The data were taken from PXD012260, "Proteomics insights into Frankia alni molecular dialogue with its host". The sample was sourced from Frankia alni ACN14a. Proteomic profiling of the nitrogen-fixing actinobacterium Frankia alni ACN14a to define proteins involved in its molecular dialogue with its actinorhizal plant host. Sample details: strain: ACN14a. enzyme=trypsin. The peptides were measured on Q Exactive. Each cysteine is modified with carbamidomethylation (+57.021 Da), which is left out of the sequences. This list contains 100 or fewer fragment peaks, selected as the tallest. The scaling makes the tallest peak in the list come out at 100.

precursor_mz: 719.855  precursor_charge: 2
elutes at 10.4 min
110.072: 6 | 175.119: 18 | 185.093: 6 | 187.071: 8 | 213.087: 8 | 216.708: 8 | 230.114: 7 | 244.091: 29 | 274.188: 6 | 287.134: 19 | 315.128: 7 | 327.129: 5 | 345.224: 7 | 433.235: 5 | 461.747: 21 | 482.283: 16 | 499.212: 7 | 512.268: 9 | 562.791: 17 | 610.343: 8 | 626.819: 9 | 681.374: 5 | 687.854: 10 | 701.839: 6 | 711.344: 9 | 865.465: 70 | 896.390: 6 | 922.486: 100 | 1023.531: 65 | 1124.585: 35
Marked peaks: y1 = 175.12 | y2 = 274.19 | y3 = 345.22 | y4 = 482.28 | y5 = 610.34 | y6 = 681.37 | y8 = 865.47 | y8 2+ = 433.24 | y9 = 922.49 | y9 2+ = 461.75 | y10 = 1023.53 | y10 2+ = 512.27 | y11 = 1124.59 | y11 2+ = 562.79 | y13 2+ = 626.82 | b2 = 187.07 | b3 = 244.09 | b4 = 315.13 | b6-H2O = 499.21 | a4 = 287.13 | prec-NH3 2+ = 711.34 | int(PS) = 185.09 | int(GAT) = 230.11 | imm H = 110.07
Top candidate: GEGATTGPSAQHAVR (99%)
PTMs: none
Chemical formula: C58H95N21O22
Calculated mass: 1437.6961 Da
Source protein: NADH dehydrogenase (FRAAL6227, Q0RCH4)
Position in protein: 317-331
Species: Frankia alni
Order taken from the database: G1-E2, P8-S9